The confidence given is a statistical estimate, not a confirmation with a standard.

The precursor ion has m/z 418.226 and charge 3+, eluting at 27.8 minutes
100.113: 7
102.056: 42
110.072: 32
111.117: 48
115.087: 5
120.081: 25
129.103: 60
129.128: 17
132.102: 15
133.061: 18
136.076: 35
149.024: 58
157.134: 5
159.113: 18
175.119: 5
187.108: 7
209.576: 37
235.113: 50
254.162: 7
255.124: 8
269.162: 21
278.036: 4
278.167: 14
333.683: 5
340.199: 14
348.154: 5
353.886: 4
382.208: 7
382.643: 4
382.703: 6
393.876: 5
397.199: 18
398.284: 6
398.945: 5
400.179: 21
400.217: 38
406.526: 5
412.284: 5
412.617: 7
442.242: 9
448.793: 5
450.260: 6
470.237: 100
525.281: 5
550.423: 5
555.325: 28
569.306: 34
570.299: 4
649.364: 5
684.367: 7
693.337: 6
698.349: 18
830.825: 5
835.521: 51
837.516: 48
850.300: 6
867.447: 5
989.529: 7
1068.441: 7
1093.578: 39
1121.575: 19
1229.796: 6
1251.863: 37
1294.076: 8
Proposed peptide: RPSEVESKAHL (99%)
Modifications: none
Chemical formula: C53H89N17O18
Share of listed intensity explained: 35%
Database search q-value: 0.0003
Protein match: Active breakpoint cluster region-related protein (ABR, Q12979)
Location: 806-816
Protein's organism: Homo sapiens
Observed mass: 1251.656 Da
Order not shown by the fragments: R1-P2, S3-E4, S7-K8
Annotation: 132.102 [y1]; 269.162 [y2]; 340.199 [y3]; 555.325 [y5]; 278.167 [y5++]; 684.367 [y6]; 254.162 [b2]; 470.237 [b4]; 569.306 [b5]; 698.349 [b6]; 1121.575 [b10]; 333.683 [y6-H2O++]; 442.242 [a4]; 1093.578 [a10]; 102.056 [immonium E]; 110.072 [immonium H]

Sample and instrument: Material from Homo sapiens was analysed. Sample details: material: lung tumor tissue; clinical group: non-small cell lung carcinoma; extract: MHC class I immunoprecipitation (W6/32), eluted peptides. Was there a digestion step? No, the peptides were measured without protease treatment. MS instrument: orbitrap.